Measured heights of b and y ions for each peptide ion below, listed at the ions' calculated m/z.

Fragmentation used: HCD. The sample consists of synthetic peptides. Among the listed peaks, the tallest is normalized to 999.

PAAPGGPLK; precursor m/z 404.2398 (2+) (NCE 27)
147.113 90 y_1
169.097 649 b_2
240.134 390 b_3
284.676 80 y_6 2+
320.195 30 y_7 2+
357.250 60 y_3
414.271 40 y_4
451.230 110 b_6
471.293 80 y_5
568.345 999 y_6
639.382 699 y_7
661.367 50 b_8
710.420 619 y_8

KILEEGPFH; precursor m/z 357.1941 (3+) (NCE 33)
156.077 999 y_1
200.603 170 y_3 2+
229.113 40 y_4 2+
242.186 40 b_2
303.145 200 y_2
355.270 120 b_3
400.198 100 y_3
457.219 130 y_4
484.313 70 b_4
586.262 10 y_5

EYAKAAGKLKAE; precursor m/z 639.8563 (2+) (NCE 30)
148.060 999 y_1
219.098 180 y_2
293.113 310 b_2
347.193 330 y_3
364.150 190 b_3
458.285 350 y_9 2+
460.277 160 y_4
493.803 430 y_10 2+
530.811 969 b_10 2+
563.282 230 b_5
566.330 619 b_11 2+
575.335 250 y_11 2+
634.320 180 b_6
645.393 250 y_6
716.430 500 y_7
787.467 789 y_8
915.562 150 y_9
932.520 250 b_9
986.599 210 y_10

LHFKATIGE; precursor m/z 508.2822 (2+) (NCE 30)
148.060 170 y_1
205.082 340 y_2
251.150 779 b_2
318.166 40 y_3
349.703 70 b_6 2+
398.219 140 b_3
406.245 70 b_7 2+
434.756 20 b_8 2+
451.740 999 y_8 2+
490.251 60 y_5
526.314 40 b_4
597.351 70 b_5
618.346 160 y_6
698.398 130 b_6
765.414 609 y_7
811.482 70 b_7
868.504 30 b_8
902.473 40 y_8

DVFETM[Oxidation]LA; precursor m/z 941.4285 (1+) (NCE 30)
203.139 60 y_2
215.103 509 b_2
350.174 529 y_3
362.171 999 b_3
451.222 400 y_4
491.214 539 b_4
592.261 589 b_5
739.297 220 b_6
852.381 80 b_7

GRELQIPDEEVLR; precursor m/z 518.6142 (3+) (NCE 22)
288.203 10 y_2
292.661 160 b_5 2+
349.203 140 b_6 2+
387.271 20 y_3
397.730 20 b_7 2+
429.222 999 y_7 2+
456.257 20 b_4
485.764 50 y_8 2+
516.314 30 y_4
584.315 450 b_5
645.357 50 y_5
697.399 460 b_6
760.384 80 y_6
857.436 649 y_7
970.520 20 y_8

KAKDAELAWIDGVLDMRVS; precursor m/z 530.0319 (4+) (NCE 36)
106.050 80 y_1
200.139 30 b_2
205.118 30 y_2
304.147 20 y_5 2+
328.234 10 b_3
338.519 10 b_9 3+
360.689 200 y_6 2+
361.219 60 y_3
378.716 20 b_7 2+
414.235 80 b_8 2+
433.563 10 b_12 3+
443.261 20 b_4
492.260 899 y_4
507.274 280 b_9 2+
514.298 30 b_5
563.816 90 b_10 2+
607.287 999 y_5
621.330 70 b_11 2+
643.341 50 b_6
649.841 200 b_12 2+
699.375 50 b_13 2+
720.371 599 y_6
756.425 40 b_7
819.439 20 y_7
827.462 140 b_8
876.461 40 y_8
991.488 30 y_9
1013.541 90 b_9

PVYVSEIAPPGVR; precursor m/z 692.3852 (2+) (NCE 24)
175.119 40 y_1
197.128 330 b_2
360.192 420 b_3
428.262 40 y_4
459.260 290 b_4
525.314 999 y_5
546.292 100 b_5
594.325 40 y_11 2+
596.352 470 y_6
675.335 180 b_6
709.436 240 y_7
788.419 180 b_7
838.478 120 y_8
859.456 320 b_8
925.510 430 y_9
956.509 10 b_9
1024.579 150 y_10
1187.642 240 y_11
1286.710 20 y_12